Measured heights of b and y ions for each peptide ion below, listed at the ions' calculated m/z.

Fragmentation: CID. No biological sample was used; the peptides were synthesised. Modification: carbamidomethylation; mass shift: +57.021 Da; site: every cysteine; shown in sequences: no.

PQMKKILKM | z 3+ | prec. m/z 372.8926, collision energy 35
150.058  26 (y1)
226.119  34 (b2)
243.131  8 (b4^2)
252.664  5 (y4^2)
278.153  10 (y2)
307.178  54 (b5^2)
316.712  34 (y5^2)
357.159  36 (b3)
363.720  100 (b6^2)
380.759  6 (y6^2)
391.237  18 (y3)
420.262  22 (b7^2)
446.280  36 (y7^2)
484.310  65 (b8^2)
485.254  74 (b4)
504.321  29 (y4)
510.309  25 (y8^2)
613.349  6 (b5)
632.416  6 (y5)
726.433  1 (b6)
760.511  2 (y6)
839.517  5 (b7)

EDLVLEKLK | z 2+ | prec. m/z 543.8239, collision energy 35
245.077  14 (b2)
260.197  6 (y2)
358.161  22 (b3)
365.247  3 (y6^2)
388.292  19 (y3)
421.789  73 (y7^2)
457.229  10 (b4)
470.771  3 (b8^2)
479.303  14 (y8^2)
517.334  30 (y4)
570.313  4 (b5)
630.419  100 (y5)
699.356  8 (b6)
729.487  44 (y6)
827.451  3 (b7)
842.571  21 (y7)
940.535  13 (b8)

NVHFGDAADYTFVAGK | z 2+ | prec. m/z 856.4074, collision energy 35
275.171  5 (y3)
351.178  10 (b3)
374.240  2 (y4)
498.246  9 (b4)
521.308  4 (y5)
555.267  3 (b5)
596.257  1 (b11^2)
622.356  4 (y6)
669.791  1 (b12^2)
670.294  41 (b6)
681.322  1 (y13^2)
719.325  7 (b13^2)
741.331  15 (b7)
749.852  100 (y14^2)
754.844  1 (b14^2)
785.419  16 (y7)
799.386  9 (y15^2)
812.369  7 (b8)
900.446  7 (y8)
927.396  7 (b9)
971.483  10 (y9)
1042.520  16 (y10)
1090.459  3 (b10)
1157.547  6 (y11)
1191.506  3 (b11)
1214.569  40 (y12)
1338.575  3 (b12)
1361.637  26 (y13)
1437.643  7 (b13)
1498.696  4 (y14)
1508.680  6 (b14)
1565.702  1 (b15)